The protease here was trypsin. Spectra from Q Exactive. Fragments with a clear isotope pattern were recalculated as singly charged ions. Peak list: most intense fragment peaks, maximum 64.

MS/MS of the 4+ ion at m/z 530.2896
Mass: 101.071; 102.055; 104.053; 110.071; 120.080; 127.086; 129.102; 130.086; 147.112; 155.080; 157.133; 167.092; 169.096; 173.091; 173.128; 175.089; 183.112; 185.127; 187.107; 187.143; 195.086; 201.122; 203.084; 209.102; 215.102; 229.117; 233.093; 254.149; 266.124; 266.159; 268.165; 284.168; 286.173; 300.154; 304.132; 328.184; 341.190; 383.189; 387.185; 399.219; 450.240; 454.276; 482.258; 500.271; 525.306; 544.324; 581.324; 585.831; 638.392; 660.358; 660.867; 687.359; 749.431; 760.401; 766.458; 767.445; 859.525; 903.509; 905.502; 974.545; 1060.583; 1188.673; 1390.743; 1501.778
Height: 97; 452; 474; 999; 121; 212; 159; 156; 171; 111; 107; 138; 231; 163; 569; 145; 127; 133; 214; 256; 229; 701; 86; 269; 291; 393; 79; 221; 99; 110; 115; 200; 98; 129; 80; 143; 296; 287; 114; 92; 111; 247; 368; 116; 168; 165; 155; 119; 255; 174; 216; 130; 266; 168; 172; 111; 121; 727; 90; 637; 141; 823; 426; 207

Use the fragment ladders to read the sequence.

The 4+ precursor at m/z 530.2896 corresponds to a neutral mass of 2117.129 Da.

y series, C-terminal residue first, counted from water plus a proton (19.018):
y1 147.112: +128.094 = K
y2 284.168: +137.056 = H
y3 341.190: +57.022 = G
y4 454.276: +113.086 = L/I
y5 525.306: +71.030 = A
y6 638.392: +113.086 = L/I
y7 766.458: +128.066 = Q
y8 903.509: +137.051 = H
y9 974.545: +71.036 = A
y11 1188.673: +214.128 = a gap that fits L/I + T (order open)
y13 1390.743: +202.070 = a gap that fits A + M, or D + S (order open)
Final y -> MH+: 727.39 = an unresolved gap

Stepping through the b ions from the N-terminus, beginning from a proton (1.007):
b2 215.102: +214.095 = a gap that fits D + V (order open)
b3 328.184: +113.082 = L/I
b4 399.219: +71.035 = A
b5 500.271: +101.052 = T

b 500.271 plus y 1390.743 differs from the neutral mass plus two protons by 228.13 = a gap that fits D + L/I, or E + V (order open)

Reading, N- to C-terminus: (214.095 Da)LAT(228.13 Da)(202.070 Da)(214.128 Da)AHQLALGHK (unresolved stretches are given as masses). Each L may be isoleucine.

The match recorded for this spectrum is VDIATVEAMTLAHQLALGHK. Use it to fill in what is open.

Gap 214.095 -> VD (214.095)
Gap 228.13 -> VE (228.111)
Gap 202.070 -> AM (202.078)
Gap 214.128 -> TL (214.132)
Total: 2117.130 Da calculated, 2117.129 Da from the precursor.

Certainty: firm, 99%
Identified fragments:
* 101.071 = imm. Q
* 102.055 = imm. E
* 104.053 = imm. M
* 110.071 = imm. H
* 129.102 = y1-H2O
* 130.086 = y1-NH3
* 147.112 = y1
* 155.080 = int. AT-H2O
* 157.133 = int. IA-CO
* 167.092 = int. GH-CO
* 173.091 = int. AT
* 173.128 = int. TV-CO
* 175.089 = int. AM-CO
* 183.112 = int. TV-H2O
* 185.127 = int. IA
* 187.107 = a2
* 195.086 = int. GH
* 201.122 = int. TV
* 203.084 = int. AM
* 209.102 = int. AH
* 215.102 = b2
* 229.117 = int. DI
* 233.093 = int. MT
* 266.124 = int. HQ
* 266.159 = y2-H2O
* 268.165 = int. IAT-H2O
* 284.168 = y2
* 286.173 = int. IAT
* 300.154 = int. DIA
* 304.132 = int. AMT
* 328.184 = b3
* 341.190 = y3
* 399.219 = b4
* 450.240 = int. LAHQ
* 454.276 = y4
* 482.258 = b5-H2O
* 500.271 = b5
* 525.306 = y5
* 544.324 = y10(2+)
* 581.324 = b6-H2O
* 585.831 = y11-H2O(2+)
* 638.392 = y6
* 660.358 = y12(2+)
* 687.359 = y13-NH3(2+)
* 749.431 = y7-NH3
* 760.401 = y14(2+)
* 766.458 = y7
* 903.509 = y8
* 974.545 = y9
* 1188.673 = y11
* 1390.743 = y13
* 1501.778 = y14-H2O